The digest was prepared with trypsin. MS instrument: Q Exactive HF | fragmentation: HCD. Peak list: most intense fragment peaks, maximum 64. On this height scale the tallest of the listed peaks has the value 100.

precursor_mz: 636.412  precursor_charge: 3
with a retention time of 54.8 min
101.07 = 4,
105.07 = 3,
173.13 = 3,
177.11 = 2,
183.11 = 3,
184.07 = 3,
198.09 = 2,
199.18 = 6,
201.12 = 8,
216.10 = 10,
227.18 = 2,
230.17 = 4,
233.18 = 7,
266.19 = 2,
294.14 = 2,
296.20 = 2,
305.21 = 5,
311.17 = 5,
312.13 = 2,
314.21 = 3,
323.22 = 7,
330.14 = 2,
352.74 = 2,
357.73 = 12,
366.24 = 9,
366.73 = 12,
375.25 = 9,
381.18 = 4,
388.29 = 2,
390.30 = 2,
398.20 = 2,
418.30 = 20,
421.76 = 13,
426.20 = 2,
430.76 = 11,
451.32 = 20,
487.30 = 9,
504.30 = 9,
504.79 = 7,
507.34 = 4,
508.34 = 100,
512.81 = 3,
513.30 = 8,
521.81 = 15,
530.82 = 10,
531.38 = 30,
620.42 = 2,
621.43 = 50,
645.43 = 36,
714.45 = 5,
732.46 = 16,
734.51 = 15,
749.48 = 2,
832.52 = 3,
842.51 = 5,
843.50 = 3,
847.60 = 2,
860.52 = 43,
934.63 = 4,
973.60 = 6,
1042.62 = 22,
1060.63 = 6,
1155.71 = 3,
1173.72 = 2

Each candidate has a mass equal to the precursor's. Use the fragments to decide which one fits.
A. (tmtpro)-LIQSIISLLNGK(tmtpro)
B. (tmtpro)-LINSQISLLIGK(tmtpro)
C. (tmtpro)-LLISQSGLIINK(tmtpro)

B, that is, (tmtpro)-LINSQISLLIGK(tmtpro). Compare the matched b and y ions: 4 for A, 14 for B and 3 for C.

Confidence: near certain, 99%
Peak annotations:
451.32	y_1
508.34	y_2
621.43	y_3
734.51	y_4
847.60	y_5
934.63	y_6
418.30	b_1
531.38	b_2
645.43	b_3
732.46	b_4
860.52	b_5
973.60	b_6
1060.63	b_7
1173.72	b_8
714.45	b_4-H2O
842.51	b_5-H2O
843.50	b_5-NH3
1042.62	b_7-H2O
1155.71	b_8-H2O
390.30	a_1
832.52	a_5
173.13	IS-CO internal
183.11	IS-H2O internal
198.09	SQ-H2O internal
199.18	LL-CO internal
201.12	IS internal
216.10	SQ internal
227.18	LL internal
296.20	ISL-H2O internal
312.13	NSQ-H2O internal
314.21	ISL internal
330.14	NSQ internal
101.07	immonium Q
305.21	cleaved tag